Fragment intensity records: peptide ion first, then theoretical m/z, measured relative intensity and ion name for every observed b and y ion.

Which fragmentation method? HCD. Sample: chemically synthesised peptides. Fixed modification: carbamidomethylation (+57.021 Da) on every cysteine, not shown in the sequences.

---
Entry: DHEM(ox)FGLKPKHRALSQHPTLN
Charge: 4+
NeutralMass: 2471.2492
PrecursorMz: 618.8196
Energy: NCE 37
m_z: [133.06, 246.14, 253.09, 347.19, 382.14, 444.25, 529.17, 631.32, 637.34, 677.01, 701.39, 733.26, 749.92, 846.35, 946.48]
i: [619, 294, 999, 32, 352, 358, 168, 174, 49, 119, 47, 154, 200, 111, 184]
assignment: ["y1", "y2", "b2", "y3", "b3", "y4", "b4", "b16(3+)", "y11(2+)", "b17(3+)", "y12(2+)", "b6", "y13(2+)", "b7", "b16(2+)"]

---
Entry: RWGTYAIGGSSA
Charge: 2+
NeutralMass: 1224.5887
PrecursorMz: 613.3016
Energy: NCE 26
m_z: [177.09, 264.12, 368.18, 378.16, 424.72, 453.24, 481.75, 491.25, 664.32, 735.36, 848.44, 905.46, 962.48, 1049.52]
i: [351, 57, 78, 223, 95, 126, 88, 111, 114, 443, 999, 224, 334, 351]
assignment: ["y2", "y3", "b6(2+)", "y5", "b7(2+)", "b8(2+)", "b9(2+)", "y6", "b5", "b6", "b7", "b8", "b9", "b10"]

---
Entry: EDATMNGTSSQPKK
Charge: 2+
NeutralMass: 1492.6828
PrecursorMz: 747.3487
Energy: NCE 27
m_z: [147.11, 245.08, 372.26, 417.16, 587.35, 589.80, 625.31, 674.38, 832.45, 946.50, 1077.54, 1178.58]
i: [163, 110, 999, 297, 147, 287, 580, 380, 958, 959, 394, 142]
assignment: ["y1", "b2", "y3", "b4", "y5", "y11(2+)", "y12(2+)", "y6", "y8", "y9", "y10", "y11"]

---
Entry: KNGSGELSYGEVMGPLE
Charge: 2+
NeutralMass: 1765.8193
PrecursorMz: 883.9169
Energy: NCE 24
m_z: [148.06, 243.15, 261.14, 358.20, 387.19, 387.20, 415.22, 444.22, 546.26, 561.76, 573.26, 611.29, 645.33, 676.81, 686.35, 705.32, 753.85, 773.38, 774.37, 810.39, 831.39, 936.44, 993.46, 994.46, 1081.49, 1122.51, 1194.57, 1221.57, 1352.62, 1409.64]
i: [39, 24, 102, 791, 18, 18, 999, 26, 569, 55, 78, 48, 171, 25, 222, 85, 135, 168, 56, 189, 120, 190, 30, 89, 83, 189, 30, 392, 418, 223]
assignment: ["y1", "b2", "y2", "y3", "b8(2+)", "b4", "y4", "b5", "y5", "b11(2+)", "b6", "b12(2+)", "y6", "b13(2+)", "b7", "b14(2+)", "b15(2+)", "b8", "y7", "b16(2+)", "y8", "b9", "b10", "y9", "y10", "b11", "y11", "b12", "b13", "b14"]

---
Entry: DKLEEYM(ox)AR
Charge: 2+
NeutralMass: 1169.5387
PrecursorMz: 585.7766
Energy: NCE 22
m_z: [175.12, 244.13, 246.16, 357.21, 393.19, 464.22, 486.26, 528.26, 556.25, 615.30, 685.30, 778.36, 814.34, 925.40, 927.42, 996.43]
i: [38, 599, 35, 395, 70, 21, 207, 559, 270, 144, 364, 31, 874, 18, 999, 31]
assignment: ["y1", "b2", "y2", "b3", "y3", "y7(2+)", "b4", "y8(2+)", "y4", "b5", "y5", "b6", "y6", "b7", "y7", "b8"]

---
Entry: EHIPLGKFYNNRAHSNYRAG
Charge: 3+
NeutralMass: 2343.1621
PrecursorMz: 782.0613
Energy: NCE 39
m_z: [267.11, 380.19, 667.32, 711.83, 785.37, 804.37, 875.41, 877.93, 934.47, 983.00, 1039.54]
i: [999, 247, 52, 25, 46, 51, 79, 52, 66, 448, 47]
assignment: ["b2", "b3", "y6", "y12(2+)", "y13(2+)", "y7", "y8", "y15(2+)", "y16(2+)", "y17(2+)", "y18(2+)"]

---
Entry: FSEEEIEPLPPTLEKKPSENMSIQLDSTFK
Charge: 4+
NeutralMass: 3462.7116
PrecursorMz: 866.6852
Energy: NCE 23
m_z: [235.11, 294.18, 364.15, 482.26, 493.19, 622.24, 710.37, 735.32, 797.41, 835.11, 838.41, 838.43, 862.93, 864.36, 910.47, 948.17, 951.51, 991.18, 991.50, 1034.20, 1038.55, 1074.50, 1077.21, 1098.56, 1106.54, 1147.09, 1148.07, 1195.62, 1300.69]
i: [76, 108, 26, 31, 66, 122, 59, 67, 999, 39, 115, 115, 220, 106, 247, 178, 47, 117, 153, 112, 46, 117, 49, 47, 63, 91, 82, 262, 81]
assignment: ["b2", "y2", "b3", "y4", "b4", "b5", "y6", "b6", "y21(3+)", "y22(3+)", "b22(3+)", "y7", "y15(2+)", "b7", "y24(3+)", "y25(3+)", "y8", "y26(3+)", "y17(2+)", "y27(3+)", "y9", "b9", "y28(3+)", "y19(2+)", "b29(3+)", "y20(2+)", "b20(2+)", "y21(2+)", "y23(2+)"]